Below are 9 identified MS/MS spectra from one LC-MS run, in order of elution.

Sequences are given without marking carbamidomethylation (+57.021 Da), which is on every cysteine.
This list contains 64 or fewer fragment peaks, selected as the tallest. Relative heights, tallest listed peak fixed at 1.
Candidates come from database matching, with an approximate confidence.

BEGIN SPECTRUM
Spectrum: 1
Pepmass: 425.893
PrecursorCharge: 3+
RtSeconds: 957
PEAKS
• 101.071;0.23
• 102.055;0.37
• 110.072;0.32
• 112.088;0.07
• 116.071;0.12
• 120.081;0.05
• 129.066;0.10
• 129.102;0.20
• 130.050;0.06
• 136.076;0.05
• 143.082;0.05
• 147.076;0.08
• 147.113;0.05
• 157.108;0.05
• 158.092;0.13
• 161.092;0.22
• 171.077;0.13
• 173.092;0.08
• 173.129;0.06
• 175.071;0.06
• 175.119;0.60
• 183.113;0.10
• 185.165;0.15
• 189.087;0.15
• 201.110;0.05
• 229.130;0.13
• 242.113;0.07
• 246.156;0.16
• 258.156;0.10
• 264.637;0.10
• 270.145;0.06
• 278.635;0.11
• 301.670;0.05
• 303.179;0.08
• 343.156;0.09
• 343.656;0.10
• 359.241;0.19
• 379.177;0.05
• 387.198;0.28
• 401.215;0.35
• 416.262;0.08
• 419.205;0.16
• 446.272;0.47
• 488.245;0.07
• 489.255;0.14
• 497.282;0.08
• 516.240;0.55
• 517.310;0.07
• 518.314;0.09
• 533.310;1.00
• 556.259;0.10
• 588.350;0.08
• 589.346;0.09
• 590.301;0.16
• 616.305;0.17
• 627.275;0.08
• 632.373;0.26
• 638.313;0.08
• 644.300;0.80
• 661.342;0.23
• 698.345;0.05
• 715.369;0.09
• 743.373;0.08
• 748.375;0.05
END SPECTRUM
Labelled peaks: 175.119 y1, 246.156 y2, 359.241 y3, 446.272 y4, 632.373 y6, 258.156 b2, 387.198 b3, 516.240 b4, 644.300 b5, 743.373 b6, 157.108 y1-H2O, 158.092 y1-NH3, 229.130 y2-NH3, 627.275 b5-NH3, 488.245 a4, 616.305 a5, 715.369 a6, 147.076 internal-SS-CO, 175.071 internal-SS, 101.071 Imm-Q, 102.055 Imm-E, 112.088 Imm-R-NH3
Match: RTEEQVSSLAR (prob. 99%)
Modifications: none | Theoretical neutral mass: 1274.6579 Da | Cleavages seen: 9 of 10 | Organism: Myxococcus xanthus
Probably co-isolated: RFDHEATLAGR [z=3] - 303.179 y3, 416.262 y4, 419.205 b3, 517.310 y5, 556.259 b4, 588.350 y6

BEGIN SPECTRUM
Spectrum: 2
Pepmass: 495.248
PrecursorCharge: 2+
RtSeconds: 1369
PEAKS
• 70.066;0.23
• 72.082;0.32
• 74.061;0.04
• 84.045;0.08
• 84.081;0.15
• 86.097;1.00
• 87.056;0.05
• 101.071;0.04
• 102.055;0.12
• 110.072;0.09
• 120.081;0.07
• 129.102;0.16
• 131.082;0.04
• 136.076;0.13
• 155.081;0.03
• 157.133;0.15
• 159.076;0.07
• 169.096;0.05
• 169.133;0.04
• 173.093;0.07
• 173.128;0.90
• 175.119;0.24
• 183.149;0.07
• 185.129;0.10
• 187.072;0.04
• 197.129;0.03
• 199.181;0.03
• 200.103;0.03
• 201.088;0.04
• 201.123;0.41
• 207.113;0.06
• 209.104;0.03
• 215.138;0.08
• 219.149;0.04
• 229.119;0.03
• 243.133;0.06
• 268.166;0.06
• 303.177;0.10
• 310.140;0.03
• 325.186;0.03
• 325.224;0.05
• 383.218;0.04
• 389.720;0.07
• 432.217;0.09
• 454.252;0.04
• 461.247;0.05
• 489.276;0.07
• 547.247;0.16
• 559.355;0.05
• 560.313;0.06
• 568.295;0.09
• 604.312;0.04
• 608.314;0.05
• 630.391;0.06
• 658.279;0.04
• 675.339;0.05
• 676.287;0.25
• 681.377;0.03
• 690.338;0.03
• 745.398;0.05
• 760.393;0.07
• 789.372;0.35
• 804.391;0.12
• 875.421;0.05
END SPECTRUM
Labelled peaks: 175.119 y1, 303.177 y2, 432.217 y3, 547.247 y4, 676.287 y5, 789.372 y6, 201.123 b2, 658.279 y5-H2O, 173.128 a2, 215.138 internal-LE-CO, 243.133 internal-LE, 84.045 Imm-E-H2O, 86.097 Imm-L/I, 101.071 Imm-Q, 102.055 Imm-E
Match: SLLEDEQR (prob. 99%)
Modifications: none | Theoretical neutral mass: 988.4825 Da | Cleavages seen: 6 of 7 | Organism: Myxococcus xanthus

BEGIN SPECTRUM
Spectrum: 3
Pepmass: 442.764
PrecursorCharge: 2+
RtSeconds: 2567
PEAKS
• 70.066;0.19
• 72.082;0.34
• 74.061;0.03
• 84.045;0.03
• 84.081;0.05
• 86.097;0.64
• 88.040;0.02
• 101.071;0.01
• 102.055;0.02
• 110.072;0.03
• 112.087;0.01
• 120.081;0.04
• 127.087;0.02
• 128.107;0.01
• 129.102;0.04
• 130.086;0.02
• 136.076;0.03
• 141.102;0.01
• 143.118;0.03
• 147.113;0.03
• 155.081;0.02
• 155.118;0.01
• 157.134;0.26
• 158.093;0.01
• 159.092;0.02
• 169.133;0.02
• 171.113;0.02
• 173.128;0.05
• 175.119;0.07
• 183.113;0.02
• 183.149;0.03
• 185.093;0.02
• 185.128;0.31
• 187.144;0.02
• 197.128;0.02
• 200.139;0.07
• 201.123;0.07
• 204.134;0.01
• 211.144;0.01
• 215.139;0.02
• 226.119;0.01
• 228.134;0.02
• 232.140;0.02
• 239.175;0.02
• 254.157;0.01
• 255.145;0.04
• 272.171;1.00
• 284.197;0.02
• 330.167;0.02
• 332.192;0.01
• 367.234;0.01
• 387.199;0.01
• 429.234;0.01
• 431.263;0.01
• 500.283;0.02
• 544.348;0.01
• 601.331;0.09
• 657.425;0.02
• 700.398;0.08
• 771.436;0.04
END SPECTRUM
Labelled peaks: 175.119 y1, 272.171 y2, 387.199 y3, 500.283 y4, 601.331 y5, 700.398 y6, 771.436 y7, 185.128 b2, 284.197 b3, 158.093 y1-NH3, 255.145 y2-NH3, 367.234 b4-H2O, 157.134 a2, 143.118 internal-AV-CO, 171.113 internal-AV, 173.128 internal-VT-CO, 183.113 internal-VT-H2O, 187.144 internal-TL-CO, 197.128 internal-TL-H2O, 201.123 internal-VT, 215.139 internal-TL, 330.167 internal-TLD, 429.234 internal-VTLD, 70.066 Imm-P, 72.082 Imm-V, 74.061 Imm-T, 86.097 Imm-L/I, 88.040 Imm-D, 112.087 Imm-R-NH3
Match: LAVTLDPR (prob. 99%)
Modifications: none | Theoretical neutral mass: 883.5127 Da | Cleavages seen: 7 of 7 | Organism: Myxococcus xanthus

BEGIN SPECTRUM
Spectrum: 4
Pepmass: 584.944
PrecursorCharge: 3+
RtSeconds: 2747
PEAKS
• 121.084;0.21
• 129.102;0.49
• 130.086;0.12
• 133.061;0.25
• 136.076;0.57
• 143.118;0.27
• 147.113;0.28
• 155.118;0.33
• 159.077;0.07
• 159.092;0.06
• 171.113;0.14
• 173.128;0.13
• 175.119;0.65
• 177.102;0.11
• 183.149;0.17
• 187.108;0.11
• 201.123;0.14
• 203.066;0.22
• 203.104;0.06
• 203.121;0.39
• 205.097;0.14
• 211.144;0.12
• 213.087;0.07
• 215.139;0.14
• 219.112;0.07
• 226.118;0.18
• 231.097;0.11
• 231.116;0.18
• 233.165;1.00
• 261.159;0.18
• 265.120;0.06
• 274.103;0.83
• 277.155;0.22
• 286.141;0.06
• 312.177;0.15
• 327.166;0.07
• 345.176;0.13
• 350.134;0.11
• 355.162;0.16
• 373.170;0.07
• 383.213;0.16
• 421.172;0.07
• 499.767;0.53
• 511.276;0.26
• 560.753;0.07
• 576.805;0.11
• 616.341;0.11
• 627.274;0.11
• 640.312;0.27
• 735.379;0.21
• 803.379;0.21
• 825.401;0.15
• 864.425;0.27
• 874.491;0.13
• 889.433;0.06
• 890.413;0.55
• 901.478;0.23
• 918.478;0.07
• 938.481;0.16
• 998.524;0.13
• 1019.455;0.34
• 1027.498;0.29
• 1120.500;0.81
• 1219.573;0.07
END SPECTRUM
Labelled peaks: 175.119 y1, 312.177 y2, 383.213 y3, 511.276 y4, 640.312 y5, 803.379 y6, 890.413 y7, 1019.455 y8, 1120.500 y9, 560.753 y9^2, 1219.573 y10, 261.159 b2, 233.165 a2, 274.103 internal-SDA, 286.141 internal-DAV, 350.134 internal-FSD, 373.170 internal-SDAV, 421.172 internal-YEQ, 136.076 Imm-Y
Match: LFSDAVTESYEQAHR (prob. 99%)
Modifications: none | Theoretical neutral mass: 1751.8115 Da | Cleavages seen: 11 of 14 | Organism: Myxococcus xanthus

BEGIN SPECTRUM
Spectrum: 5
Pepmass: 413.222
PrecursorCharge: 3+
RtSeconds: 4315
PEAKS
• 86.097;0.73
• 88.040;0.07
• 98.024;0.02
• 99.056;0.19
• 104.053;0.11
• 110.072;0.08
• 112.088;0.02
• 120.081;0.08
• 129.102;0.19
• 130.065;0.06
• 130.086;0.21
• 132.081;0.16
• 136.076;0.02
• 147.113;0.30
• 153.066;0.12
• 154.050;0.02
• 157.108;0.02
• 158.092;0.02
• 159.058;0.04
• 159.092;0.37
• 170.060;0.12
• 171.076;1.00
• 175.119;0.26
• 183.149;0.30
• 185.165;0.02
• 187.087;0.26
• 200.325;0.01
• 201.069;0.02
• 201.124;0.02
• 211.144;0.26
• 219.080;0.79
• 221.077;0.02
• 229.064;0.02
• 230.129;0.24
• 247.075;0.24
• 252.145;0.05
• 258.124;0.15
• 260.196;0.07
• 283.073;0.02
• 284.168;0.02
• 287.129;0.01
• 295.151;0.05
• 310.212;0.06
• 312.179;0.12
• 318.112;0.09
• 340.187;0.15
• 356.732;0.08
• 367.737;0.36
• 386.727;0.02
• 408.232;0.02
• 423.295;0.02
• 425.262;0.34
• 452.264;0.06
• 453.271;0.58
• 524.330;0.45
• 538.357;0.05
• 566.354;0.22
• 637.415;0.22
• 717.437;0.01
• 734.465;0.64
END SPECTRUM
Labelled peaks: 175.119 y1, 312.179 y2, 425.262 y3, 524.330 y4, 637.415 y5, 734.465 y6, 367.737 y6^2, 247.075 b2, 318.112 b3, 157.108 y1-H2O, 158.092 y1-NH3, 295.151 y2-NH3, 408.232 y3-NH3, 717.437 y6-NH3, 452.264 y7-NH3^2, 229.064 b2-H2O, 88.040 a1, 219.080 a2, 183.149 internal-PL-CO, 211.144 internal-PL, 230.129 internal-AW-CO, 258.124 internal-AW, 310.212 internal-PLV, 423.295 internal-PLVI, 86.097 Imm-L/I, 104.053 Imm-M, 110.072 Imm-H, 112.088 Imm-R-NH3, 159.092 Imm-W
Match: DMAWPLVIHR (prob. 99%)
Modifications: none | Theoretical neutral mass: 1236.6437 Da | Cleavages seen: 8 of 9 | Organism: Myxococcus xanthus

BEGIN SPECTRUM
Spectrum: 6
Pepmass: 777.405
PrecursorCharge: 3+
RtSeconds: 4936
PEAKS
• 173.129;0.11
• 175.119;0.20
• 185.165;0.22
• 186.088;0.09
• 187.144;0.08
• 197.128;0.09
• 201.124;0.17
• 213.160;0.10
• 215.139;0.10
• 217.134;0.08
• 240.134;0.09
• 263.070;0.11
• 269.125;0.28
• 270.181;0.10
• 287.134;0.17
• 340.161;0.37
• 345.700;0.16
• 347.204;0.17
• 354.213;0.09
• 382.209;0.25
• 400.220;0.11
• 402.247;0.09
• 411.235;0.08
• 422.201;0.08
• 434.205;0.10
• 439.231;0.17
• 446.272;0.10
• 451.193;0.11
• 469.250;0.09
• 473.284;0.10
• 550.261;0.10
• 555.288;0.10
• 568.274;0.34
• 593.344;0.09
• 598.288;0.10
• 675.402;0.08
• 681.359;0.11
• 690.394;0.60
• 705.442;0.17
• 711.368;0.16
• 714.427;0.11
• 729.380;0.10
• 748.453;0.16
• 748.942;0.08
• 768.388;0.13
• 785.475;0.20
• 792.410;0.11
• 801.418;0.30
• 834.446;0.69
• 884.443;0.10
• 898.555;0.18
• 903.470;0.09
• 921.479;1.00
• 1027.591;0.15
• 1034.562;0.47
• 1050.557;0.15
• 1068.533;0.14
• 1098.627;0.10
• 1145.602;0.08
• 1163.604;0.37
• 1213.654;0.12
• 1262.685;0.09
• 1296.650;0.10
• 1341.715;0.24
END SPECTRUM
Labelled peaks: 175.119 y1, 347.204 y3, 446.272 y4, 593.344 y5, 690.394 y6, 345.700 y6^2, 834.446 y8, 921.479 y9, 1034.562 y10, 1163.604 y11, 1262.685 y12, 801.418 y16^2, 186.088 b3, 287.134 b4, 400.220 b5, 729.380 b8, 1068.533 b12, 1296.650 b14, 903.470 y9-H2O, 1145.602 y11-H2O, 792.410 y16-H2O^2, 269.125 b4-H2O, 382.209 b5-H2O, 711.368 b8-H2O, 173.129 internal-IS-CO, 187.144 internal-TI-CO, 197.128 internal-TI-H2O, 201.124 internal-IS, 215.139 internal-TI, 340.161 internal-PGGQ, 439.231 internal-PGGQV, 568.274 internal-PGGQVE
Match: GGATISLEPGGQVELSGSPFVTAR (prob. 99%)
Modifications: none | Theoretical neutral mass: 2329.1914 Da | Cleavages seen: 14 of 23 | Organism: Myxococcus xanthus
Probably co-isolated: LVGADAELAQLAGAVR [z=2] - 213.160 b2, 270.181 b3, 402.247 y4, 473.284 y5, 714.427 y7, 1027.591 y10, 1098.627 y11, 1213.654 y12, 1341.715 y14

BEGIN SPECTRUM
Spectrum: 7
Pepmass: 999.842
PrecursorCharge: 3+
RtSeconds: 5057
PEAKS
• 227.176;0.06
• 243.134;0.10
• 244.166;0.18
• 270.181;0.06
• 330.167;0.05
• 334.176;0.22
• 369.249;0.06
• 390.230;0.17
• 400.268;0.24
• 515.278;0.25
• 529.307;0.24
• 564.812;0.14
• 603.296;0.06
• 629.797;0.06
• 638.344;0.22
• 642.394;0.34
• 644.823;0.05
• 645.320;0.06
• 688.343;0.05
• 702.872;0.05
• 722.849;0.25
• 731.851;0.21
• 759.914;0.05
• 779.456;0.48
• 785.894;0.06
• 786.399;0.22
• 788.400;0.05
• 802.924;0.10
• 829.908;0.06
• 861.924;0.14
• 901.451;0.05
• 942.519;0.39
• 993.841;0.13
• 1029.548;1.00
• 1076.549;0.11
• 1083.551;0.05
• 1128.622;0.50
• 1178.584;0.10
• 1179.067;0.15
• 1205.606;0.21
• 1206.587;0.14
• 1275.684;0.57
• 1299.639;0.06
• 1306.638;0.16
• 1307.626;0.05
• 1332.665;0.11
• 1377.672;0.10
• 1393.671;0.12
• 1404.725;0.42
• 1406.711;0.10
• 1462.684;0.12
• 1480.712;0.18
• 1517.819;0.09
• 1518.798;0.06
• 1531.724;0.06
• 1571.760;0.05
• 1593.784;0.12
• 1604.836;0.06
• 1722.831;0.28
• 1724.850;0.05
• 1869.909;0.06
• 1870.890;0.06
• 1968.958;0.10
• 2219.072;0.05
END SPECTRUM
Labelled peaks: 244.166 y2, 400.268 y3, 529.307 y4, 642.394 y5, 779.456 y6, 390.230 y6^2, 942.519 y7, 1029.548 y8, 515.278 y8^2, 1128.622 y9, 564.812 y9^2, 1275.684 y10, 638.344 y10^2, 1404.725 y11, 702.872 y11^2, 1517.819 y12, 1604.836 y13, 802.924 y13^2, 1332.665 y22^2, 334.176 b3, 1076.549 b9, 1205.606 b10, 603.296 b10^2, 1306.638 b11, 1393.671 b12, 1480.712 b13, 1593.784 b14, 1722.831 b15, 861.924 b15^2, 1869.909 b16, 1968.958 b17, 2219.072 b19, 1178.584 b20^2, 1299.639 b22^2, 1377.672 b23^2, 644.823 b11-H2O^2, 645.320 b11-NH3^2, 688.343 b12-H2O^2, 1462.684 b13-H2O, 731.851 b13-H2O^2, 788.400 b14-H2O^2, 993.841 p-H2O^3, 243.134 internal-LE, 330.167 internal-SLE
Match: SVFPIRDFNETSSLEFVSYHLERPK (prob. 99%)
Modifications: none | Theoretical neutral mass: 2996.5032 Da | Cleavages seen: 16 of 24 | Organism: Myxococcus xanthus

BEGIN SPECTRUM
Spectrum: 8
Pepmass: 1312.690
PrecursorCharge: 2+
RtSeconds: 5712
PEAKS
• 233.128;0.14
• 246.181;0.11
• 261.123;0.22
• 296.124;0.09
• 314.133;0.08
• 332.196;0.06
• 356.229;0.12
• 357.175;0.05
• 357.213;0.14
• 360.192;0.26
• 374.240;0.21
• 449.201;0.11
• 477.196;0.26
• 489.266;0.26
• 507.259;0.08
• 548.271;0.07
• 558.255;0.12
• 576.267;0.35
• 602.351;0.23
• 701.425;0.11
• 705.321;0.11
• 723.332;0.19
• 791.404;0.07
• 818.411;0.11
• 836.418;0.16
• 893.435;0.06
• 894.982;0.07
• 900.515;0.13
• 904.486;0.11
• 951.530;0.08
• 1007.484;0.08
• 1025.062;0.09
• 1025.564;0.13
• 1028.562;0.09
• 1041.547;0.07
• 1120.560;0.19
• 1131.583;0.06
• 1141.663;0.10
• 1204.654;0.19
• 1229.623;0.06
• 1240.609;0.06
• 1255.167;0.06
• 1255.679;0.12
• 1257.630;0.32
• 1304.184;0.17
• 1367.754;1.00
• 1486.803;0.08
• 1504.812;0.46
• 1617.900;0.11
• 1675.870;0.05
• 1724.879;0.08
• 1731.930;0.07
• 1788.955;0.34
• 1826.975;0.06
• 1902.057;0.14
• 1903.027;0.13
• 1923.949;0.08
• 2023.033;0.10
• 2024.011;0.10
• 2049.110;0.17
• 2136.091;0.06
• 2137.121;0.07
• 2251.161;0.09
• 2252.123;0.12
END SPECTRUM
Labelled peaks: 246.181 y2, 374.240 y3, 489.266 y4, 602.351 y5, 701.425 y6, 900.515 y8, 1028.562 y9, 1141.663 y10, 1367.754 y12, 1504.812 y13, 1617.900 y14, 1731.930 y15, 1788.955 y16, 894.982 y16^2, 1902.057 y17, 951.530 y17^2, 2049.110 y18, 1025.062 y18^2, 1204.654 y21^2, 1255.167 y22^2, 314.133 b3, 477.196 b4, 576.267 b5, 723.332 b6, 836.418 b7, 893.435 b8, 1007.484 b9, 1120.560 b10, 1257.630 b11, 1724.879 b15, 1923.949 b17, 2023.033 b18, 2136.091 b19, 2251.161 b20, 356.229 y3-H2O, 357.213 y3-NH3, 1486.803 y13-H2O, 296.124 b3-H2O, 558.255 b5-H2O, 705.321 b6-H2O, 818.411 b7-H2O, 1240.609 b11-NH3, 449.201 a4, 548.271 a5, 1229.623 a11, 1304.184 p-NH3^2, 233.128 internal-PY-CO, 261.123 internal-PY, 357.175 internal-LDQ, 360.192 internal-PYV, 507.259 internal-PYVF, 1025.564 y18^2 M+1, 1255.679 y22^2 M+1
Match: DTPYVFLGNIHPELQAQVLDQVK (prob. 99%)
Modifications: none | Theoretical neutral mass: 2623.3646 Da | Cleavages seen: 19 of 22 | Organism: Myxococcus xanthus

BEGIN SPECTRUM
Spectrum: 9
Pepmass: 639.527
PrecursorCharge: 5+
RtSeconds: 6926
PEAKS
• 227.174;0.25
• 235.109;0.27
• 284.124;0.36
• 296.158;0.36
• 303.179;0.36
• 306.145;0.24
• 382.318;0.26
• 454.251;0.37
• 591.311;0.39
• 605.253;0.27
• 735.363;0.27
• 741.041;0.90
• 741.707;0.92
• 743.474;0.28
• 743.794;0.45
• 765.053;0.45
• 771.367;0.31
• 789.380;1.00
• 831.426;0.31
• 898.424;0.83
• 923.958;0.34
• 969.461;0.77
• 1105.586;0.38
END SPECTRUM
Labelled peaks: 454.251 y4, 591.311 y5, 296.158 y5^2, 898.424 y8, 969.461 y9, 923.958 y17^2, 741.041 y21^3, 235.109 b2, 605.253 b6, 789.380 b8, 771.367 b8-H2O, 284.124 internal-PAD, 306.145 internal-FAS
Match: FSSPADLALAGGFLADRLGFAFASGYHAAHR (prob. 90%)
Modifications: none | Theoretical neutral mass: 3192.5894 Da | Cleavages seen: 9 of 30 | Organism: Myxococcus xanthus

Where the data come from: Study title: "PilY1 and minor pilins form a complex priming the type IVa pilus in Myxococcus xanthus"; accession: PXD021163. Sampled organism(s): Myxococcus xanthus DK 1622. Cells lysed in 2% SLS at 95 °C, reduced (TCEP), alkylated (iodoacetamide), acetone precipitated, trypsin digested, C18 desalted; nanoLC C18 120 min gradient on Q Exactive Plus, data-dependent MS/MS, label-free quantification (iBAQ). Experimental condition: strain: DK1622 derivative. Digestion was done with trypsin.